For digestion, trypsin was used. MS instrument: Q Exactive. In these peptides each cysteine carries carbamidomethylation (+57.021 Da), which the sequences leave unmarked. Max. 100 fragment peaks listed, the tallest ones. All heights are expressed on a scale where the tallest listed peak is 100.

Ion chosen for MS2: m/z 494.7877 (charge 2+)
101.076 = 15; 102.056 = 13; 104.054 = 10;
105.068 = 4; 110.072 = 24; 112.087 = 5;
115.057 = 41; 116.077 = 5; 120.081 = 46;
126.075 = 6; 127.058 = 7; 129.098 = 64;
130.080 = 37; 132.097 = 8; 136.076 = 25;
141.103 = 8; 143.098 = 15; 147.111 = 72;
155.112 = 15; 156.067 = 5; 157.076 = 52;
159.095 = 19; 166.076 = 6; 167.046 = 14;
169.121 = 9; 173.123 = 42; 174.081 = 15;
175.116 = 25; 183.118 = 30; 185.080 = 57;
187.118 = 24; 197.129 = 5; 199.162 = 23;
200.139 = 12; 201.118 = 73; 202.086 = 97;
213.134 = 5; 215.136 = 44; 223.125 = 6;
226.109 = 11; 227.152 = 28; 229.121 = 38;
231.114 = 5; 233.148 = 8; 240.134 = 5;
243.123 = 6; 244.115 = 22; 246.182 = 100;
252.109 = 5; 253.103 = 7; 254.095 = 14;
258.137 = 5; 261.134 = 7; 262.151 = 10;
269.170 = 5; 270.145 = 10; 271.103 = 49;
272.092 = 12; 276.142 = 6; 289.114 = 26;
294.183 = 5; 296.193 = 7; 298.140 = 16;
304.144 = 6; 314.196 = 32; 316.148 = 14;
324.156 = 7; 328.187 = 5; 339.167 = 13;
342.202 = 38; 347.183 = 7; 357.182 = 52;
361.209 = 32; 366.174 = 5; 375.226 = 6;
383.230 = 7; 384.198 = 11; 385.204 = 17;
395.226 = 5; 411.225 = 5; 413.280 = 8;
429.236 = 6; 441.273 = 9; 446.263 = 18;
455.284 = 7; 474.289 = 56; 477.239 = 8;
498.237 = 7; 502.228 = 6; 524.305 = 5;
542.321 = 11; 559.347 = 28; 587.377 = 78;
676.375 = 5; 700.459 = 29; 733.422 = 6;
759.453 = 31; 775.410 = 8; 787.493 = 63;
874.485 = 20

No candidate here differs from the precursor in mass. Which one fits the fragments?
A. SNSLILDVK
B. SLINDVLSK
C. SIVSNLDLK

A (SNSLILDVK). For the b and y ions, the match counts are 8 for A, 1 for B and 2 for C.

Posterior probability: 99%
Marked peaks:
mz,ion
147.111,y1
246.182,y2
361.209,y3
474.289,y4
587.377,y5
700.459,y6
787.493,y7
289.114,b3
271.103,b3-H2O
328.187,LDV internal
342.202,ILD internal
441.273,ILDV internal
455.284,LILD internal